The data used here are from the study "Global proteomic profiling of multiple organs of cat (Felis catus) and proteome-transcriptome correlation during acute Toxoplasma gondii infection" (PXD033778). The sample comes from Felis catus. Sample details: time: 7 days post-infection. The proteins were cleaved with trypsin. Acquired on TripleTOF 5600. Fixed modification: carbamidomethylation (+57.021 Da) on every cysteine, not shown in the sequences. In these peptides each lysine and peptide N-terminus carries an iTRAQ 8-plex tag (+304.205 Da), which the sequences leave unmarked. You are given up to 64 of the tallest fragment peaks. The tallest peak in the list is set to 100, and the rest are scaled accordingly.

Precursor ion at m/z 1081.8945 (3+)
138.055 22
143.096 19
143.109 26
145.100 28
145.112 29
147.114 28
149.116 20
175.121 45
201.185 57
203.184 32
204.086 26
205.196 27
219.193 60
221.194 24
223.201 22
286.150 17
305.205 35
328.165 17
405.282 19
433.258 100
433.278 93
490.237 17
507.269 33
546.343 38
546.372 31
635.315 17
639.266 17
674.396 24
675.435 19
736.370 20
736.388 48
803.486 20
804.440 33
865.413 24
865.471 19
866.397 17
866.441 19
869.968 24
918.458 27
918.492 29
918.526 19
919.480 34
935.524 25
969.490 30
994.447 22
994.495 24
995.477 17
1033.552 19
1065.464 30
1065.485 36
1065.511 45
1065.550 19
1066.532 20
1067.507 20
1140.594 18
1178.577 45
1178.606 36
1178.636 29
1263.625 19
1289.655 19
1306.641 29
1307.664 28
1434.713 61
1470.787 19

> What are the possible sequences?
QLQEDKEQMAQQLAEETQGFQR (99%)

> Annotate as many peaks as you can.
175.121 y1
507.269 y4
635.315 y5
736.370 y6
865.413 y7
994.447 y8
1065.485 y9
1178.577 y10
1306.641 y11
1434.713 y12
433.278 b1
918.492 b5
804.440 b8 2+
869.968 b9 2+
1033.552 b12 2+
286.150 y2-NH3
490.237 y4-NH3
405.282 a1
328.165 internal-AQQ

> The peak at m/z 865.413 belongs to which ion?
m/z 865.413 corresponds to y7, i.e. the last 7 residues (ETQGFQR), charge 1+.

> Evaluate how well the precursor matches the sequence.
+5.1 ppm, based on a calculated m/z of 1081.8890.

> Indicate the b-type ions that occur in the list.
b1, b5, b8, b9 and b12.

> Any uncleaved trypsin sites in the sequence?
Missed cleavage count: 1; located after K6.